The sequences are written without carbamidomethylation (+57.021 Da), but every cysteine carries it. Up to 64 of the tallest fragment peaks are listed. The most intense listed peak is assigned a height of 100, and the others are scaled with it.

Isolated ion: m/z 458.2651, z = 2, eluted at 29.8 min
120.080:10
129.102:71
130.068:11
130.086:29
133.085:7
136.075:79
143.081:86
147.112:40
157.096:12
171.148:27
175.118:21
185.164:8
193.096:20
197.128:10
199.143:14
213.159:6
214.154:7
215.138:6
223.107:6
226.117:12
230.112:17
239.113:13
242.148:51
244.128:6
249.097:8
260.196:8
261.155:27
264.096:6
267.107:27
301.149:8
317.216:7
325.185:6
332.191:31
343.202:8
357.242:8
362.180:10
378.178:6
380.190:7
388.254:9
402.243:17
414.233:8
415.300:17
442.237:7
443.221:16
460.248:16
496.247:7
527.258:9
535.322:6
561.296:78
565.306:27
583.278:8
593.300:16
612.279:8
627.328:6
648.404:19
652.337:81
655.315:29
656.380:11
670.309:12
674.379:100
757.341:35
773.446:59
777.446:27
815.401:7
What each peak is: 129.102 -> y1-H2O; 130.086 -> y1-NH3; 143.081 -> b1; 147.112 -> y1; 185.164 -> internal VL-CO; 197.128 -> internal LT-H2O; 213.159 -> internal VL; 214.154 -> a2; 215.138 -> internal LT; 230.112 -> internal TQ; 242.148 -> b2; 244.128 -> y2-NH3; 261.155 -> y2; 301.149 -> internal TQA; 332.191 -> y3; 414.233 -> internal LTQA; 442.237 -> y4-H2O; 443.221 -> y4-NH3; 460.248 -> y4; 561.296 -> y5; 674.379 -> y6; 773.446 -> y7
Assignment: [Carbamyl]-VVLTQANK (confidence 99%)
Mods: carbamylation on the N-terminus
Bond coverage: 7 of 7
From protein: Protein transport protein Sec31A (SEC31A, O94979)
Residues: 1210-1217
Order not fixed by the main ion series: none

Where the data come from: The analysed material came from Homo sapiens. Digest: trypsin. MS/MS fragmentation: HCD.